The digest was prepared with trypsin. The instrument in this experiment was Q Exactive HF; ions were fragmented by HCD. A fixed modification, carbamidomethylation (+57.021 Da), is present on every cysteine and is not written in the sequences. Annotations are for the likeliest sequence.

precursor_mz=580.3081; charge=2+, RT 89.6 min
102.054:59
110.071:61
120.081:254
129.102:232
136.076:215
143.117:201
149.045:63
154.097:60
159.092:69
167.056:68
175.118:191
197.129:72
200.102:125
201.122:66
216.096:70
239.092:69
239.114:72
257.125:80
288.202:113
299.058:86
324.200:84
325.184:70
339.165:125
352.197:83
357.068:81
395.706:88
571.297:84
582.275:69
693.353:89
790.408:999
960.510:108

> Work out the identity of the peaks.
* 175.118 = y(1) +R
* 288.202 = y(2) +I
* 693.353 = y(5) +FEE
* 790.408 = y(6) +P
* 395.706 = y(6)^2
* 960.510 = y(8) +GI
* 200.102 = b(2) +QA
* 257.125 = b(3) +G
* 239.114 = b(3)-H2O
* 352.197 = b(4)-H2O
* 571.297 = p-H2O^2
* 102.054 = E immonium
* 120.081 = F immonium

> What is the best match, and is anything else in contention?
1. QAGIPFEEIR 0.99